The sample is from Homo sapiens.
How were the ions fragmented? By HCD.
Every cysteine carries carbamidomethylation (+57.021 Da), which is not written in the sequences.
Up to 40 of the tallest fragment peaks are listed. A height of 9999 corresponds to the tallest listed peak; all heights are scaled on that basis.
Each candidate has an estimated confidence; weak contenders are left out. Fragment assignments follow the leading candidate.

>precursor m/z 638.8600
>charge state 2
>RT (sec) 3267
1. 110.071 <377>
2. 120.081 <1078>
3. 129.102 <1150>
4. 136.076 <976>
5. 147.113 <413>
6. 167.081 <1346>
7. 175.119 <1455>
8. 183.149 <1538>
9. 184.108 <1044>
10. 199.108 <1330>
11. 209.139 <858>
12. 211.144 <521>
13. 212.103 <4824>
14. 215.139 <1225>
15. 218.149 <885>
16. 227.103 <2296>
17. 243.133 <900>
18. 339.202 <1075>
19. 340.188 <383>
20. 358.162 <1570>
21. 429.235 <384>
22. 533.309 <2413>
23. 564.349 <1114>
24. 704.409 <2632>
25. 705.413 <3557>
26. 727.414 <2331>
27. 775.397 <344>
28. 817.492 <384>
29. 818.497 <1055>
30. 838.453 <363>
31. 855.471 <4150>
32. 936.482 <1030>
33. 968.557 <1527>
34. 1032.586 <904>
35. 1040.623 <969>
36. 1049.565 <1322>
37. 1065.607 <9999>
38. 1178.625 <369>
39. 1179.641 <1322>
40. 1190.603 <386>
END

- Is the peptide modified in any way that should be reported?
  No.

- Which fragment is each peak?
  175.119 → y(1) +R
564.349 → y(4) +YLL
727.414 → y(5) +Y
855.471 → y(6) +Q
968.557 → y(7) +L
1065.607 → y(8) +P
533.309 → y(8)++
1179.641 → y(9) +N
212.103 → b(2) +PN
838.453 → y(6)-NH3
184.108 → a(2)
183.149 → internal PL-CO
211.144 → internal PL
339.202 → internal PLQ
136.076 → imm. Y

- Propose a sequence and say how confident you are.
  PNPLQYYLLR (fairly confident, 90%)

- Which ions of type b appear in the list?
  b2.

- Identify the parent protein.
  Testis-specific Y-encoded-like protein 1 (TSPYL1, Q9H0U9), residues 402 to 411.

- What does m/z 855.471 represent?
  Ion: y(6). m/z: 855.471. Corresponds to the last 6 residues (QYYLLR), charge 1+.